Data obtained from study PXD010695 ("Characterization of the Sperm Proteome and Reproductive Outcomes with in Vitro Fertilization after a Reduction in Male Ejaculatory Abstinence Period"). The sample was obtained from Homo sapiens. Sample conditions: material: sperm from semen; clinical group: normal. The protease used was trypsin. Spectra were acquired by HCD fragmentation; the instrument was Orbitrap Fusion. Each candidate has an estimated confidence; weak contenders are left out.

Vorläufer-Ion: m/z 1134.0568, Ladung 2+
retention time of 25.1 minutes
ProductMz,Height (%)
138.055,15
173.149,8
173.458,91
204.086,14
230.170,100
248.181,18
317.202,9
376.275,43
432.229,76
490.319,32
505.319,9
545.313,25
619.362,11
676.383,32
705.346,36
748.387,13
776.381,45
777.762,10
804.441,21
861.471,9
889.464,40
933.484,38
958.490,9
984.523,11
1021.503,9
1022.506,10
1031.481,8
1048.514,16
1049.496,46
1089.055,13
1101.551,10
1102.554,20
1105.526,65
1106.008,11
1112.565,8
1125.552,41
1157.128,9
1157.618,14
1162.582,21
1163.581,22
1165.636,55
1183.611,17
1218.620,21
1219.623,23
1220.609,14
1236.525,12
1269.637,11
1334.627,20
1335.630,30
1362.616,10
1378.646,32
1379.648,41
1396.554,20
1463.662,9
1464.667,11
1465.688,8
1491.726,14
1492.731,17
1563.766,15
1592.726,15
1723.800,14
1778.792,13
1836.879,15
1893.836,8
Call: [TMT6plex]-SN[Deamidated]LC[Carbamidomethyl]ALC[Carbamidomethyl]IGDEQGENK[TMT6plex] (confident)
Precursor mass error: +0.7 ppm
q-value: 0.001
Protein match: Lactotransferrin (LTF, P02788)
Location: 520-535
Protein's organism: Homo sapiens
Ion assignments: tag ion = 230.170 | b1 = 317.202 | y1 = 376.275 | b2 = 432.229 | y2 = 490.319 | b3 = 545.313 | y3 = 619.362 | y4 = 676.383 | b4 = 705.346 | a5 = 748.387 | b5 = 776.381 | y5 = 804.441 | a6 = 861.471 | b6 = 889.464 | y6 = 933.484 | a7 = 1021.503 | a7 iso1 = 1022.506 | b7-H2O = 1031.481 | y7 = 1048.514 | b7 = 1049.496 | y8 = 1105.526 | p-NH3^2 = 1125.552 | b8 = 1162.582 | b8 iso1 = 1163.581 | y9 = 1218.620 | y9 iso1 = 1219.623 | b10 = 1334.627 | b10 iso1 = 1335.630 | y10 = 1378.646 | y10 iso1 = 1379.648 | b11 = 1463.662 | b11 iso1 = 1464.667 | y11 = 1491.726 | y11 iso1 = 1492.731